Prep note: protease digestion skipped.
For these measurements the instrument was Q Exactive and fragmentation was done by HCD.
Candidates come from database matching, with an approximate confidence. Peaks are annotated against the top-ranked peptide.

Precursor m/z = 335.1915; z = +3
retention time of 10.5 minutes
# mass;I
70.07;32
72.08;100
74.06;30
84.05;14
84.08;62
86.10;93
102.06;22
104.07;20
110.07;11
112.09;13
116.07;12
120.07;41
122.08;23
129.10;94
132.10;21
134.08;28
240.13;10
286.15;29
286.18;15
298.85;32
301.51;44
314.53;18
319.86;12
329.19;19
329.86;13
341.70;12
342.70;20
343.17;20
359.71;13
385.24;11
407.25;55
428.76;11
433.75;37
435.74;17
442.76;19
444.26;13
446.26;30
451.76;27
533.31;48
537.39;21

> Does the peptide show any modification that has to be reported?
Modifications to report: none.

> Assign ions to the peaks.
{"Imm-T": 74.06, "Imm-E-H2O": 84.05, "Imm-K-NH3": 84.08, "Imm-L/I": 86.10, "y1-H2O": 102.06, "Imm-R-NH3": 112.09, "y1": 120.07, "b2": 286.15, "prec-H2O 3+": 329.19, "b6 2+": 342.70, "b3": 343.17, "y7 2+": 359.71, "b8-H2O 2+": 433.75, "b8 2+": 442.76, "y5": 533.31}

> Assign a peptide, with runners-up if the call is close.
REGKGRIST (confidence 0.90)

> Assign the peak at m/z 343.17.
That's b3 at m/z 343.17, in other words the first 3 residues (REG), charge 1+.

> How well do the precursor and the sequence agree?
The theoretical m/z is 335.1930, which gives an error of -4.3 ppm.